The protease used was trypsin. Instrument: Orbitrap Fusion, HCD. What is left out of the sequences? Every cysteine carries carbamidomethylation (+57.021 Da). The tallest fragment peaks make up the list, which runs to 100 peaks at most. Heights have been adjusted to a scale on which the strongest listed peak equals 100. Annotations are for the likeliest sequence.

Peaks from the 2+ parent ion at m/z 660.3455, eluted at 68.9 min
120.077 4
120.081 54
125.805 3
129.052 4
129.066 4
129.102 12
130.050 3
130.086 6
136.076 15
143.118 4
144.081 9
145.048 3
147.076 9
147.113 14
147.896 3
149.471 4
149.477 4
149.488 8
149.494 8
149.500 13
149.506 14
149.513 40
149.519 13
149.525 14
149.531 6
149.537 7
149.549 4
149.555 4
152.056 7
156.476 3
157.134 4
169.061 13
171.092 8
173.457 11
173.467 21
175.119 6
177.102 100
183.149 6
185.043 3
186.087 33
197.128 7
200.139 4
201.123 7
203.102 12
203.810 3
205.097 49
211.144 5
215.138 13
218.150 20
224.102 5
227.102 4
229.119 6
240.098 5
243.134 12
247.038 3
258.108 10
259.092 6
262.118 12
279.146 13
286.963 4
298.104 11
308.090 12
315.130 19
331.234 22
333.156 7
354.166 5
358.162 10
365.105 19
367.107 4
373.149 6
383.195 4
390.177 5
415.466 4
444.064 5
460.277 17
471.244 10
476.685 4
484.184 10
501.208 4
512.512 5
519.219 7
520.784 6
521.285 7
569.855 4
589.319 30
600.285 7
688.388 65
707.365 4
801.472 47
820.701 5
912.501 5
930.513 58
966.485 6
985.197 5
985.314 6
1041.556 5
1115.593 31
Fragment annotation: y1 +K (147.113); y2 +A (218.150); y3 +L (331.234); y4 +E (460.277); y5 +E (589.319); y6 +V (688.388); y7 +L (801.472); y8 +E (930.513); y10 +GQ (1115.593); b2 +GF (205.097); b3 +G (262.118); b4 +Q (390.177); b5 +E (519.219); y1-H2O (129.102); y1-NH3 (130.086); y2-H2O (200.139); y2-NH3 (201.123); y8-H2O (912.501); y9-H2O 2+ (520.784); b4-NH3 (373.149); b5-H2O (501.208); a2 (177.102); internal GQ (186.087); internal EL-CO (215.138); internal VE (229.119); internal QE-H2O (240.098); internal EL (243.134); internal QE (258.108); internal EE (259.092); internal GQE (315.130); internal FGQ (333.156); internal VEE (358.162); internal ELVE (471.244); immonium F (120.081); y9-H2O 2+ 13C (521.285)
Best candidate: GFGQELVEELAK [secure, 99%]
Mods: none; Theoretical neutral mass: 1318.6769 Da; Cleavages seen: 10 of 11; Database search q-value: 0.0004; Order not fixed by the main ion series: G1-F2